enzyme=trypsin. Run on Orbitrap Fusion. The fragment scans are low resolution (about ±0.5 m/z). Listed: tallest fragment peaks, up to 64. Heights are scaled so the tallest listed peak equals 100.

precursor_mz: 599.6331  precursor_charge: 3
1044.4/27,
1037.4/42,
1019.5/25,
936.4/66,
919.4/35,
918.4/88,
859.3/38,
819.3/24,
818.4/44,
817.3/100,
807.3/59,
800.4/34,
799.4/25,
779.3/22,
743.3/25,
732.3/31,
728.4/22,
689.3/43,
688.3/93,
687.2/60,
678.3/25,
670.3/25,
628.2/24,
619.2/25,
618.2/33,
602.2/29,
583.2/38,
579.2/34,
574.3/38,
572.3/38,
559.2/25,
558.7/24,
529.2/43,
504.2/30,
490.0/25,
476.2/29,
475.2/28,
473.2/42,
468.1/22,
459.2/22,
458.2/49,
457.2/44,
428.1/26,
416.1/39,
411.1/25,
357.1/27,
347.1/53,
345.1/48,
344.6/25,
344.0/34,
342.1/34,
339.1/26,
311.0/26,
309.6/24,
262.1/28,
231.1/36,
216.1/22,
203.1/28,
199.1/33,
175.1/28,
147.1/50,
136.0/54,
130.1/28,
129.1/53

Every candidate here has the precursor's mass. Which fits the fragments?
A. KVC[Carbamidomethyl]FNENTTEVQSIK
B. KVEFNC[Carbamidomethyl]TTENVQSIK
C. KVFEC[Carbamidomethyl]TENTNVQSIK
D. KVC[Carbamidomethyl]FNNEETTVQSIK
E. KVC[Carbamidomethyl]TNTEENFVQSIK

B, that is, KVEFNC[Carbamidomethyl]TTENVQSIK.

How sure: high, 99%
Fragment assignments: 147.1 is y1, 347.1 is y3, 475.2 is y4, 574.3 is y5, 688.3 is y6, 344.6 is y6++, 817.3 is y7, 918.4 is y8, 1019.5 is y9, 357.1 is b3, 504.2 is b4, 618.2 is b5, 309.6 is b5++, 670.3 is y6-H2O, 339.1 is b3-H2O, 476.2 is a4, 689.3 is y6 13C, 818.4 is y7 13C, 919.4 is y8 13C